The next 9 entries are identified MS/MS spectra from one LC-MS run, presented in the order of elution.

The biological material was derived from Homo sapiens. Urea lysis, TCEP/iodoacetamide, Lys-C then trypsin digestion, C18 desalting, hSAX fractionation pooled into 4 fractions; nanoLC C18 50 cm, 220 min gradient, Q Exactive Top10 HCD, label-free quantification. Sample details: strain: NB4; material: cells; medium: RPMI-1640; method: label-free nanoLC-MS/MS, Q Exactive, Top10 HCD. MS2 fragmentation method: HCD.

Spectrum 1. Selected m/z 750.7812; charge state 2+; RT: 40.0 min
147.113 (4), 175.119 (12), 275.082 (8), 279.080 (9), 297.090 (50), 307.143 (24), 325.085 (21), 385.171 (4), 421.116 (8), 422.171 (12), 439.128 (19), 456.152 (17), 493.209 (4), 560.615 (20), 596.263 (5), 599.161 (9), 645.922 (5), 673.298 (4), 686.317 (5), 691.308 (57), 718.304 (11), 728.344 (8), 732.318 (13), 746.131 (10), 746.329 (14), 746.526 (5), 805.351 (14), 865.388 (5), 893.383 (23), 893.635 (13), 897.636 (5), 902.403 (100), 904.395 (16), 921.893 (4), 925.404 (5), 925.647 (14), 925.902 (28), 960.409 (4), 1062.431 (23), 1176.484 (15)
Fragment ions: 147.113 [y1], 307.143 [y2], 385.171 [int. PTAD], 421.116 [b3-H2O], 422.171 [y3], 439.128 [b3], 493.209 [y4], 596.263 [int. PNPTAD], 599.161 [b4], 673.298 [y6-H2O], 691.308 [y6], 805.351 [y7], 902.403 [y8], 1062.431 [y9]
Peptide candidates: {"C(+57.02)YN(+0.98)C(+57.02)PNPTADC(+57.02)K": 0.99}
Elemental formula: C59H89N17O23S3; Theoretical neutral mass: 1499.5479 Da; Precursor mass error: -0.1 ppm; From protein: CD59 glycoprotein (CD59, P13987); Organism: Homo sapiens

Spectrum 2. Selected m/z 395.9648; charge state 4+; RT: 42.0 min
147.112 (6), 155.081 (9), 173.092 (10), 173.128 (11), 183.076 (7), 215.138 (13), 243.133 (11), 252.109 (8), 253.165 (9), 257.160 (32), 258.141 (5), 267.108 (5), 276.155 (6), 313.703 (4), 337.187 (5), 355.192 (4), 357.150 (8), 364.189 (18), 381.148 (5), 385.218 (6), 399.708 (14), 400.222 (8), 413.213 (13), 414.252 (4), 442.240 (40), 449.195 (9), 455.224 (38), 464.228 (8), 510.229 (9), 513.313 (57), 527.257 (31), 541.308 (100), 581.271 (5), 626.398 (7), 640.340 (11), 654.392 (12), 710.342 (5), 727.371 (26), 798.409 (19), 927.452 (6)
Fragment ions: 147.112 [y1], 215.138 [int. IE-CO], 243.133 [int. IE], 252.109 [int. NH], 253.165 [b2-NH3], 258.141 [y2-H2O], 267.108 [int. HE], 276.155 [y2], 364.189 [y6++], 381.148 [int. NHE], 385.218 [b3], 399.708 [y7++], 413.213 [y3], 442.240 [b4], 455.224 [y8-H2O++], 464.228 [y8++], 510.229 [y4-NH3], 513.313 [a5], 527.257 [y4], 541.308 [b5], 626.398 [a6], 640.340 [y5], 654.392 [b6], 710.342 [y6-NH3], 727.371 [y6], 798.409 [y7], 927.452 [y8]
Peptide candidates: {"IRDGVIEASINHEK": 0.99}
Elemental formula: C67H113N21O23; Theoretical neutral mass: 1579.8318 Da; Precursor mass error: -1.1 ppm; From protein: 26S proteasome non-ATPase regulatory subunit 3 (PSMD3, O43242); Organism: Homo sapiens

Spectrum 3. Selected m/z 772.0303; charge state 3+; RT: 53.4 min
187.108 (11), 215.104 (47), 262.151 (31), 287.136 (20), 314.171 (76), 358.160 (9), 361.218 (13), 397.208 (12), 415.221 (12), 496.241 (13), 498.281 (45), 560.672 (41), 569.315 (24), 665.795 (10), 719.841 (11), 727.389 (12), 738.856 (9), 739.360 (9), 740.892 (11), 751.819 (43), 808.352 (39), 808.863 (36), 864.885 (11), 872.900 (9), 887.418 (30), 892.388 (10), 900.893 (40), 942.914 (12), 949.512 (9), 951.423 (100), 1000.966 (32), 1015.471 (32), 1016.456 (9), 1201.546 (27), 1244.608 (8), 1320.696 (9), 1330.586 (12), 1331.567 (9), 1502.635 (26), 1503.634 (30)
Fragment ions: 187.108 [a2], 215.104 [b2], 262.151 [y2], 287.136 [int. TGQ], 314.171 [b3], 361.218 [y3], 415.221 [int. DVVT], 498.281 [y4], 569.315 [y5], 665.795 [y12++], 727.389 [y7], 751.819 [y14++], 808.352 [y15++], 887.418 [y8], 892.388 [y17-NH3++], 900.893 [y17++], 942.914 [y18-NH3++], 951.423 [y18++], 1000.966 [y19++], 1015.471 [y9], 1201.546 [y11], 1330.586 [y12], 1502.635 [y14], 1503.634 [y14 M+1]
Peptide candidates: {"VDVVTGQLGDEGEQC(+57.02)SAAHVSR": 0.99}
Elemental formula: C93H152N30O37S; Theoretical neutral mass: 2313.0655 Da; Precursor mass error: +1.5 ppm; From protein: DNA polymerase delta subunit 2 (POLD2, P49005); Organism: Homo sapiens

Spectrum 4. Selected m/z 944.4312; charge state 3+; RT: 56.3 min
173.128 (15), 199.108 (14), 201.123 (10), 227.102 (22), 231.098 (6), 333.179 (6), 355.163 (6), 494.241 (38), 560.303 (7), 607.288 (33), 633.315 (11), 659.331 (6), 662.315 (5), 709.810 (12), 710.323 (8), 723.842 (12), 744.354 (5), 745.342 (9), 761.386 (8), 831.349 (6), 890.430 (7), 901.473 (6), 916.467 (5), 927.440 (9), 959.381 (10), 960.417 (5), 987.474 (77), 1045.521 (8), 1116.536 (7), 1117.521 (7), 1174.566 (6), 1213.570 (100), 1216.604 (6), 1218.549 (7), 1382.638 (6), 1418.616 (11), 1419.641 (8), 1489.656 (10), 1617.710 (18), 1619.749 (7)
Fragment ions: 173.128 [a2], 199.108 [int. PE-CO], 201.123 [b2], 227.102 [int. PE], 231.098 [int. TE], 333.179 [y3], 355.163 [int. QPE], 494.241 [y10++], 607.288 [y12++], 633.315 [y7], 659.331 [b6], 662.315 [y13-H2O++], 709.810 [b12++], 744.354 [y8-NH3], 745.342 [b13++], 761.386 [y8], 890.430 [y9], 916.467 [b8], 987.474 [y10], 1045.521 [b9], 1116.536 [y11], 1174.566 [b10], 1213.570 [y12], 1418.616 [b12], 1489.656 [b13], 1617.710 [b14]
Peptide candidates: {"SLTEEVKEEEEDAQPEPEQGTAAGEK via the M+1 peak": 0.90}
Elemental formula: C116H184N30O52; Theoretical neutral mass: 2829.2676 Da

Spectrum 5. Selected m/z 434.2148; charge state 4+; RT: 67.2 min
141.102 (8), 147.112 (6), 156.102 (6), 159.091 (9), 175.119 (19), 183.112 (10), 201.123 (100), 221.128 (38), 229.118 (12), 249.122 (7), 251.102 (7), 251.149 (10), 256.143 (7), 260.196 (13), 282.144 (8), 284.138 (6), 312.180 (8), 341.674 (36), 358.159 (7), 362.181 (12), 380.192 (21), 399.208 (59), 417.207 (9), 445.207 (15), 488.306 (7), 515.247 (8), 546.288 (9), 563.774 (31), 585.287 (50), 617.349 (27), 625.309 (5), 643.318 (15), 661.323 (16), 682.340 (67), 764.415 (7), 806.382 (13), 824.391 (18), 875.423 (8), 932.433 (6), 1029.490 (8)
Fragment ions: 159.091 [imm(W)], 175.119 [y1], 201.123 [a2], 229.118 [b2], 251.102 [int. SY], 251.149 [int. LH], 256.143 [int. PW-CO], 282.144 [int. PPS], 284.138 [int. PW], 312.180 [y2], 341.674 [y5++], 358.159 [b3], 362.181 [int. ELH-H2O], 380.192 [int. ELH], 399.208 [y3], 445.207 [int. PPSY], 515.247 [y8++], 563.774 [y9++], 585.287 [y4], 682.340 [y5], 932.433 [y7], 1029.490 [y8]
Peptide candidates: {"DLELHPPSYPWSHR": 0.99}
Elemental formula: C80H112N22O22; Theoretical neutral mass: 1732.8322 Da; Precursor mass error: -1.2 ppm; From protein: Cytochrome c1, heme protein, mitochondrial (CYC1, P08574); Organism: Homo sapiens

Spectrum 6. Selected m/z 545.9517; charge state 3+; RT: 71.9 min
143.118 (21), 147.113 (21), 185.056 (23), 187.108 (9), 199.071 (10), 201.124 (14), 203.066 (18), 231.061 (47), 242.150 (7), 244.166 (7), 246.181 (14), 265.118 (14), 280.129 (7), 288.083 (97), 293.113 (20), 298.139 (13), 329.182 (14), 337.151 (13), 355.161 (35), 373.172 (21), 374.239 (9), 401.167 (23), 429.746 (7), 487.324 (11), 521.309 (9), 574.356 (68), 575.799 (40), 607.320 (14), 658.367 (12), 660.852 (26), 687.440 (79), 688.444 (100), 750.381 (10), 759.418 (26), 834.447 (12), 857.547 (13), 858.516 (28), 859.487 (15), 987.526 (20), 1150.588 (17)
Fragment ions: 147.113 [y1], 199.071 [b2-H2O], 246.181 [y2], 298.139 [b3-H2O], 355.161 [b4-H2O], 373.172 [b4], 429.746 [y7++], 521.309 [y4], 575.799 [y9++], 658.367 [y5], 660.852 [y11++], 759.418 [y6], 987.526 [y8], 1150.588 [y9]
Peptide candidates: {"ESVGIYEVTHQFVK": 0.98}
Elemental formula: C75H114N18O23; Theoretical neutral mass: 1634.8304 Da; Precursor mass error: +1.7 ppm; From protein: CXXC motif containing zinc binding protein (CZIB, Q9NWV4); Organism: Homo sapiens

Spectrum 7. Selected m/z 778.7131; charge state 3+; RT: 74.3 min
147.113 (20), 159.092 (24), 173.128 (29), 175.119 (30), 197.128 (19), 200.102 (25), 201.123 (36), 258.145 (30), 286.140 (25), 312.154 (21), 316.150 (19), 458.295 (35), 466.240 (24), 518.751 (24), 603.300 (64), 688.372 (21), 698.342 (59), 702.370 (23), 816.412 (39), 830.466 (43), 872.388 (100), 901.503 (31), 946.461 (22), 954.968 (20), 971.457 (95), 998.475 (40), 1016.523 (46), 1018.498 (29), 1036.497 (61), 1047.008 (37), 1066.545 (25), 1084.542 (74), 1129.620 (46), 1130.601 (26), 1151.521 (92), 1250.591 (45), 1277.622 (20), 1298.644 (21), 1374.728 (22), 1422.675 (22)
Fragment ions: 159.092 [imm(W)], 175.119 [y1], 286.140 [int. VAD], 466.240 [y4], 518.751 [y9++], 603.300 [y5], 702.370 [y6], 816.412 [y7], 872.388 [b7], 971.457 [b8], 1036.497 [y9], 1084.542 [b9], 1151.521 [y10], 1250.591 [y11], 1298.644 [b11]
Peptide candidates: {"WDREVADVLVDGYNVHYGAR": 0.99}
Elemental formula: C104H152N30O32; Theoretical neutral mass: 2333.1189 Da; Precursor mass error: -0.6 ppm; From protein: Mitochondrial disaggregase (CLPB, Q9H078); Organism: Homo sapiens

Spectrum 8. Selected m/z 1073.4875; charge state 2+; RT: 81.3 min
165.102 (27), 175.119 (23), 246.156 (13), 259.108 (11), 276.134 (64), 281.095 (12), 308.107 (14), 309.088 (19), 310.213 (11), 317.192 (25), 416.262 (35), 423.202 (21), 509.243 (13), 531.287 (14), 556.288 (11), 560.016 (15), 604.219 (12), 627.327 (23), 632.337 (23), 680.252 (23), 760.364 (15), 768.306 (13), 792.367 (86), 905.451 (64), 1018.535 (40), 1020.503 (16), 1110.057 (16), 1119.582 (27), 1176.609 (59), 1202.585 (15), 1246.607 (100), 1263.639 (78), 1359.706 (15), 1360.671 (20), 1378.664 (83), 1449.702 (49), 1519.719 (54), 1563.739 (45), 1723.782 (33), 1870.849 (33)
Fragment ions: 175.119 [y1], 246.156 [y2], 259.108 [b2-NH3], 276.134 [b2], 308.107 [int. FC(+57.02)], 317.192 [y3], 416.262 [y4], 423.202 [b3], 531.287 [y5], 632.337 [y6], 680.252 [b5-NH3], 768.306 [b6], 792.367 [y7], 905.451 [y8], 1018.535 [y9], 1119.582 [y10], 1176.609 [y11], 1246.607 [y12-NH3], 1263.639 [y12], 1378.664 [y13], 1449.702 [y14], 1563.739 [y15], 1723.782 [y16], 1870.849 [y17]
Peptide candidates: {"FQFC(+57.02)NADSGTLLC(+57.02)TDVAAR": 0.99}
Elemental formula: C90H140N26O31S2; Theoretical neutral mass: 2144.9619 Da; Precursor mass error: -0.7 ppm; From protein: ATP-dependent RNA helicase DDX18 (DDX18, Q9NVP1); Organism: Homo sapiens

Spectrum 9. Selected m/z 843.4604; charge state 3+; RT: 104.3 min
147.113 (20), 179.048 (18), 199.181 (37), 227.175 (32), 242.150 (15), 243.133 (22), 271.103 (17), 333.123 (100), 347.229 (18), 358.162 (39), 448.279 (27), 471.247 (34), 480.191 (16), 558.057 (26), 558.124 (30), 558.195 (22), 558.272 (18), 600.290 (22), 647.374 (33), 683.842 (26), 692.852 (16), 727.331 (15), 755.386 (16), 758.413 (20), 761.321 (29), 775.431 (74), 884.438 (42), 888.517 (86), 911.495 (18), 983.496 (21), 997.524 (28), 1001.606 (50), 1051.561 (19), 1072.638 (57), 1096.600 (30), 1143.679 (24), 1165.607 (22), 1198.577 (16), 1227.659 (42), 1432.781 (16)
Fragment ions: 147.113 [y1], 199.181 [a2], 227.175 [b2], 242.150 [int. IQ], 243.133 [int. LE], 347.229 [y3], 358.162 [int. DIE], 448.279 [y4], 471.247 [int. DIEL], 647.374 [y6], 755.386 [b7], 758.413 [y7-NH3], 775.431 [y7], 884.438 [b8], 888.517 [y8], 997.524 [b9], 1001.606 [y9], 1072.638 [y10], 1096.600 [b10], 1143.679 [y11], 1165.607 [b11-H2O]
Peptide candidates: {"ILEGNDIELVSNSAALIQQATTVK via the M+1 peak": 0.90}
Elemental formula: C109H187N29O39; Theoretical neutral mass: 2526.3541 Da; From protein: Large ribosomal subunit protein uL6 (RPL9, P32969); Organism: Homo sapiens